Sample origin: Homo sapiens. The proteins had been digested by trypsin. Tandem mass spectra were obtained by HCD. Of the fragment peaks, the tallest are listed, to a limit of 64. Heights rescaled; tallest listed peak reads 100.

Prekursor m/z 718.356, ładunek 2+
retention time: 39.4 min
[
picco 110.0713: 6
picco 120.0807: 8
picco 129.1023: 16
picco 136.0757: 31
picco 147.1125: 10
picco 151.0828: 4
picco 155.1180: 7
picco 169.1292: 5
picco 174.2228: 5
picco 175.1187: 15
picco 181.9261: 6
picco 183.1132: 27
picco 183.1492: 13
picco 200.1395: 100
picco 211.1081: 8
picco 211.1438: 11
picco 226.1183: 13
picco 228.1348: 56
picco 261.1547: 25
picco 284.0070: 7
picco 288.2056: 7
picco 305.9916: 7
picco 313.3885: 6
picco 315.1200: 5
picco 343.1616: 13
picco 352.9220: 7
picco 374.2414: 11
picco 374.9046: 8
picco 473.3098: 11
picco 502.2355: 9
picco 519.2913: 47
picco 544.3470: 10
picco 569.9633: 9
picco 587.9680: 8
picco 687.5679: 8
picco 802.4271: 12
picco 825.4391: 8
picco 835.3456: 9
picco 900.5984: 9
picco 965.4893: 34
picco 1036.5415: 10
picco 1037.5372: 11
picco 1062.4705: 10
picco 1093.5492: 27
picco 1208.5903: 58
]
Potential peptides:
- NLDGAYQ(+0.98)EAVINK: high, 99%
Modified residues: deamidation on Q7 | Theoretical neutral mass: 1434.6991 Da | Species: Homo sapiens | Precursor neutral mass: 1434.697 Da | Order not fixed by the main ion series: N1-L2, Q7-E8
Annotated peaks: a2 at 200.1395, y11 at 1208.5903, b2 at 228.1348, y8 at 965.4893, Imm-Y at 136.0757, y10 at 1093.5492, y2 at 261.1547, y1-H2O at 129.1023, b3 at 343.1616, y7 at 802.4271, y4 at 473.3098, y3 at 374.2414, y9 isotope at 1037.5372, y9 at 1036.5415, y5 at 544.3470, y1 at 147.1125, b10 at 1062.4705, b2-NH3 at 211.1081